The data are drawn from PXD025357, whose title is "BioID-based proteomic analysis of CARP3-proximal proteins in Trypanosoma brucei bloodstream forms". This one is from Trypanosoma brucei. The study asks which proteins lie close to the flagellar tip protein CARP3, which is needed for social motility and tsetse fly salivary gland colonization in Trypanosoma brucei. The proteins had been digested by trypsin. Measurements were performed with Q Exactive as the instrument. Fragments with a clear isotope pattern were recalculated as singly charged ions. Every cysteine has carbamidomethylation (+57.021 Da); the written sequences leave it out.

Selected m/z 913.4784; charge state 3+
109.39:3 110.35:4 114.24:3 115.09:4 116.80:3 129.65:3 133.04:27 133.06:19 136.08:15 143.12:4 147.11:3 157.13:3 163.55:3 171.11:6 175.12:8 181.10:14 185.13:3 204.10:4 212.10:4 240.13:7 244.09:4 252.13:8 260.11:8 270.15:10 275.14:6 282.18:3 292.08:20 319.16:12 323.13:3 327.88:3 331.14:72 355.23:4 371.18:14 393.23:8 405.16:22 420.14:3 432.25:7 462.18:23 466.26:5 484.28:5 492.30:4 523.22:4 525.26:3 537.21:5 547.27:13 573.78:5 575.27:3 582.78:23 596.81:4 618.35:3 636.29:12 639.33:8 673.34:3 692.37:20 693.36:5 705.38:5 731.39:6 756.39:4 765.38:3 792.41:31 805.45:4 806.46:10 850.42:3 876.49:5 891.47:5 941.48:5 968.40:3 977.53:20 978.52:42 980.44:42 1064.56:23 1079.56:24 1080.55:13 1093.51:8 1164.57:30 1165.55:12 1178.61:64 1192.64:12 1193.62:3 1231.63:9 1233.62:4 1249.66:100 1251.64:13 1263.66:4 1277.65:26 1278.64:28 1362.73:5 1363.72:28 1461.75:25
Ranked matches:
  NEAAHIGGTEIALPTALTSVSSSVLGDK: 0.99
Molecular formula: C117H196N32O43; Share of listed intensity explained: 43%; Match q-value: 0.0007; Source protein: Uncharacterized protein (Tb11.02.0980, Q386G2); Organism: Trypanosoma brucei; Stretches of unproven order: N1-E2, A3-H5, I6-E10, P14-T15, S23-V24, G26-D27
What each peak is: 1249.66 is a13+; 980.44 is b10+; 978.52 is y10+; 792.41 is y8+; 1164.57 is b12+; 1277.65 is b13+; 1461.75 is y15+; 1079.56 is y11+; 582.78 is b12++; 547.27 is b11++; 319.16 is y3+; 1192.64 is y12+; 270.15 is internal PTA; 639.33 is b13++; 393.23 is internal AAHI; 252.13 is internal PTA-H2O; 1093.51 is b11+; 432.25 is y4+; 731.39 is y15++; 705.38 is y7+; 484.28 is internal PTALT; 573.78 is b12-H2O++; 891.47 is y9+; 244.09 is b2+; 1263.66 is y13+; 523.22 is b5+; 618.35 is y6+; 765.38 is b16-NH3++; 282.18 is internal ALP; 147.11 is y1+